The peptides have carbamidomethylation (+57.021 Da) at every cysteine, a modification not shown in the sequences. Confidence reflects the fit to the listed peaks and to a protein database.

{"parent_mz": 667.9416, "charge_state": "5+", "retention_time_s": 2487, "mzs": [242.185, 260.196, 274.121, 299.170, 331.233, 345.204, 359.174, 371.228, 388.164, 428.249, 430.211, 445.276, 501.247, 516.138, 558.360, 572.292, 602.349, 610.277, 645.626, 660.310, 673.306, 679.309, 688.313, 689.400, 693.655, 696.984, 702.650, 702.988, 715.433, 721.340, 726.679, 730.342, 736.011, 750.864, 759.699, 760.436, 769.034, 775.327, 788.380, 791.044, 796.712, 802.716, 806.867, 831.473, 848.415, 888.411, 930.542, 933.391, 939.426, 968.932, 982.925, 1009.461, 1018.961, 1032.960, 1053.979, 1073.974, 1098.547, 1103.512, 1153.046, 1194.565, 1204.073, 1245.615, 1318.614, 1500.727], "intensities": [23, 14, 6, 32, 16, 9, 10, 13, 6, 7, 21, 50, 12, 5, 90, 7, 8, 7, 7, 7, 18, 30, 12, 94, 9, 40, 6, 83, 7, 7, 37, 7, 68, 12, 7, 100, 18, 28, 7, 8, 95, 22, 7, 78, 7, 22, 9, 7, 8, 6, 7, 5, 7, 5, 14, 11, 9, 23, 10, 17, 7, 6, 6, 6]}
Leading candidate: LKEECDIPIFHDDQHGTAVVTVAAMINALK 0.99
Modifications: only the fixed ones; Bonds covered: 21 of 29; Protein match: Malic protein NAD-binding protein (Cthe_0344, A3DCA3); Stretches of unproven order: L1-K2, E4-D6, P8-I9, H11-D13, Q14-H15, L29-K30
Fragment annotation: 242.185 (b2) | 260.196 (y2) | 274.121 (internal-AAM) | 299.170 (internal-INA) | 331.233 (y3) | 345.204 (y6++) | 359.174 (internal-MIN) | 371.228 (b3) | 388.164 (b6++) | 428.249 (y4-NH3) | 430.211 (internal-AMIN) | 445.276 (y4) | 558.360 (y5) | 645.626 (b16+++) | 679.309 (b17+++) | 689.400 (y6) | 702.988 (b18+++) | 736.011 (b19+++) | 760.436 (y7) | 769.034 (b20+++) | 775.327 (b6) | 802.716 (b21+++) | 806.867 (b13++) | 831.473 (y8) | 888.411 (b7) | 930.542 (y9) | 939.426 (b15++) | 1009.461 (b17-H2O++) | 1053.979 (b18++) | 1098.547 (b9) | 1103.512 (b19++) | 1153.046 (b20++) | 1194.565 (b21-H2O++) | 1245.615 (b10)

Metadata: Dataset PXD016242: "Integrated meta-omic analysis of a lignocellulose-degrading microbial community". Sample details: organism: SEM1b microbial consortium (Ruminiclostridium thermocellum, Coprothermobacter proteolyticus, Methanothermobacter thermautotrophicus and others); material: cells from culture; medium: spruce cellulose medium; time: 18 h. Peptides were produced with trypsin as the protease. Fragmentation was carried out by HCD, with Q Exactive as the instrument.